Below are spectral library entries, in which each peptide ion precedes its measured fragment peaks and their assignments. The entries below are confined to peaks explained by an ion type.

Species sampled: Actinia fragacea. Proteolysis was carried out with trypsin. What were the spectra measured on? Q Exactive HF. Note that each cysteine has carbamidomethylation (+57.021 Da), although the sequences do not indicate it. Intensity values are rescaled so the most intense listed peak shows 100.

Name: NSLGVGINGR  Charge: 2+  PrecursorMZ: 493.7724
672.376 [100] [y7]
516.287 [58] [y5]
202.082 [34] [b2]
785.461 [30] [y8]
174.087 [24] [a2]
315.165 [19] [b3]
615.356 [18] [y6]
175.118 [17] [y1]
297.155 [14] [b3-18]
298.139 [11] [b3-17]
372.186 [10] [b4]
459.265 [9] [y4]
346.182 [8] [y3]
258.145 [8] [internal SLG]
ID confidence: 99%